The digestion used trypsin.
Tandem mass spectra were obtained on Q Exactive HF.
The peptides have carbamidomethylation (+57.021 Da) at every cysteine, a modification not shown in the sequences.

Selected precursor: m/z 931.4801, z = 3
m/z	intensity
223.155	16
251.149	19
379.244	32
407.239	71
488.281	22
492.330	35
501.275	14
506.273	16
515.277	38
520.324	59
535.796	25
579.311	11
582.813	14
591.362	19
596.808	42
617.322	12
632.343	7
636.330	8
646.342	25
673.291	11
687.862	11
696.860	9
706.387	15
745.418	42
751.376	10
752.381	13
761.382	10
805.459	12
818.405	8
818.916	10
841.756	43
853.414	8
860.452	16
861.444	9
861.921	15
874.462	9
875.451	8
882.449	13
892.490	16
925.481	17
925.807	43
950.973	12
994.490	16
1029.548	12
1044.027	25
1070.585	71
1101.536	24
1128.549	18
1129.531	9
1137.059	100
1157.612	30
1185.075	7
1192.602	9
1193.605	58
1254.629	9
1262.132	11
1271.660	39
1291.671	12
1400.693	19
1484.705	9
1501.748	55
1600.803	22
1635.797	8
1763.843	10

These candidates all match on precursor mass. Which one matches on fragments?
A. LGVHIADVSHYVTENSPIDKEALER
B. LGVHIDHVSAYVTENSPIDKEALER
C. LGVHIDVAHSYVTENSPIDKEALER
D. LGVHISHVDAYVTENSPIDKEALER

A fits best.

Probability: 99%
Annotation: int. HI-28 = 223.155, int. HI = 251.149, a(4) = 379.244, b(4) = 407.239, y(4) = 488.281, a(5) = 492.330, b(10)-18^2+ = 506.273, b(10)^2+ = 515.277, b(5) = 520.324, y(9)^2+ = 535.796, y(10)^2+ = 579.311, b(6) = 591.362, b(11)^2+ = 596.808, y(5) = 617.322, y(11)^2+ = 636.330, b(12)^2+ = 646.342, b(13)-18^2+ = 687.862, b(13)^2+ = 696.860, b(7) = 706.387, y(6) = 745.418, y(13)^2+ = 751.376, b(14)-18^2+ = 752.381, b(14)^2+ = 761.382, b(8) = 805.459, b(15)^2+ = 818.405, y(22)^3+ = 841.756, b(16)-17^2+ = 853.414, y(7) = 860.452, b(16)^2+ = 861.921, b(9)-18 = 874.462, y(15)^2+ = 882.449, b(9) = 892.490, p-18^3+ = 925.481, p-17^3+ = 925.807, y(16)^2+ = 950.973, y(17)^2+ = 994.490, b(10) = 1029.548, y(18)^2+ = 1044.027, y(9) = 1070.585, y(19)^2+ = 1101.536, y(20)-17^2+ = 1128.549, y(20)^2+ = 1137.059, y(10) = 1157.612, y(21)-17^2+ = 1185.075, b(11) = 1192.602, y(21)^2+ = 1193.605, y(11)-17 = 1254.629, y(22)^2+ = 1262.132, y(11) = 1271.660, b(12) = 1291.671, y(12) = 1400.693, y(13)-17 = 1484.705, y(13) = 1501.748, y(14) = 1600.803, b(15) = 1635.797